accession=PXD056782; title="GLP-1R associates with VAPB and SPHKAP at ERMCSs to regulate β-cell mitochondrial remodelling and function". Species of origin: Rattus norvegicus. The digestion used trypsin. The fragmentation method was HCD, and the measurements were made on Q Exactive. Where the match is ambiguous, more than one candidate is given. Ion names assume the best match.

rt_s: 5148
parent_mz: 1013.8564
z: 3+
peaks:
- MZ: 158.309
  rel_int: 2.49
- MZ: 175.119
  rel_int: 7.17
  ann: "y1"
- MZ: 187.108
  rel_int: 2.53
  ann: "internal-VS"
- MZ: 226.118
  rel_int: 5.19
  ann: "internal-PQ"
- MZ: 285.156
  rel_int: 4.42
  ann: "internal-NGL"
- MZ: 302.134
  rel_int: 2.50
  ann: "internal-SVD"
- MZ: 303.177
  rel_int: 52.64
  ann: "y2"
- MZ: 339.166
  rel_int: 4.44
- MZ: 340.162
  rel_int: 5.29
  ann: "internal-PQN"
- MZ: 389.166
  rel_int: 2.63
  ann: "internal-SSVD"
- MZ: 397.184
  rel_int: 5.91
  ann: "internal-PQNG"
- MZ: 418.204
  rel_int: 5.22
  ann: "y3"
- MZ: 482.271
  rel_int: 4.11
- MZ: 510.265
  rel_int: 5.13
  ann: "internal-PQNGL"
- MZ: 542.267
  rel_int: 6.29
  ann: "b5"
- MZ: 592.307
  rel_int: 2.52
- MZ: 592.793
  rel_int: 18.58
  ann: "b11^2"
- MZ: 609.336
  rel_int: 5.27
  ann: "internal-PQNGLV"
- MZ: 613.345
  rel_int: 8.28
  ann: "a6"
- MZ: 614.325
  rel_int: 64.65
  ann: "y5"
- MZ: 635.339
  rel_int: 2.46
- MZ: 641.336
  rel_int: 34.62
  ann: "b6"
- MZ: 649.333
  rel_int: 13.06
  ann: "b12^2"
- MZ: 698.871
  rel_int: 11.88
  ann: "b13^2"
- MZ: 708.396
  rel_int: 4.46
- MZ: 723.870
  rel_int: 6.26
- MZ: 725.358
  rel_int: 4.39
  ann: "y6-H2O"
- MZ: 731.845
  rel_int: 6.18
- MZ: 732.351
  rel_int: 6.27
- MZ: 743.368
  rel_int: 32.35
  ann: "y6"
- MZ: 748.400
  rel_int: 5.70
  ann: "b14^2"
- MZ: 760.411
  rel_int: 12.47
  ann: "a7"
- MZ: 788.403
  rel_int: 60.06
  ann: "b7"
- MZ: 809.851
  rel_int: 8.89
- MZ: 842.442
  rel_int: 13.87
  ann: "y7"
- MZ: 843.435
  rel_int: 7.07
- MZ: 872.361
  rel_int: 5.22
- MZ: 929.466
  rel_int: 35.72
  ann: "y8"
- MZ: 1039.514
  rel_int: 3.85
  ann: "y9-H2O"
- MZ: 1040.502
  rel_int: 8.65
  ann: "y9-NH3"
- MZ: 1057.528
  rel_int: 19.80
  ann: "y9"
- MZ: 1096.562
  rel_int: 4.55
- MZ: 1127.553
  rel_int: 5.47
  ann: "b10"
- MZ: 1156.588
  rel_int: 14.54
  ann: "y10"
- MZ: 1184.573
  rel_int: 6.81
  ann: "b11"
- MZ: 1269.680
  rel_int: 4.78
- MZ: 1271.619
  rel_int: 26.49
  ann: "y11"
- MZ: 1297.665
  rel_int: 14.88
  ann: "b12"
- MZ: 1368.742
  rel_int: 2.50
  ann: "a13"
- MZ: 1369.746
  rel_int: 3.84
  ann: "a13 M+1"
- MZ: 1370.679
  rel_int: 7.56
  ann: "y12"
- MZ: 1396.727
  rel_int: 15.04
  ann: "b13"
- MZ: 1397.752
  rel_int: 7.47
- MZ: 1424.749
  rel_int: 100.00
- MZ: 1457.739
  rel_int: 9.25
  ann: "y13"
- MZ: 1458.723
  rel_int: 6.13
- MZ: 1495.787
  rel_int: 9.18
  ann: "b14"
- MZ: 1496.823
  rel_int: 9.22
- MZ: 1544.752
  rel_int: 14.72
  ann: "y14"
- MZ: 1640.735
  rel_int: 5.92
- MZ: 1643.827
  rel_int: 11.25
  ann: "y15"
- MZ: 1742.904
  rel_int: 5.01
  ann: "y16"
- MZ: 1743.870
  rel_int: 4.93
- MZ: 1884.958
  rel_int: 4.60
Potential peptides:
1. ARDQAVFPQNGLVVSSVDVQSVEPVDQR: confident, 99%
Modified residues: none | Calculated monoisotopic mass: 3038.5421 Da | Matched intensity: 74% | Protein: Major vault protein (Mvp, Q62667) | Residues: 622-649 | Organism: Rattus norvegicus | Order taken from the database: A1-A5, P8-N10, P24-V25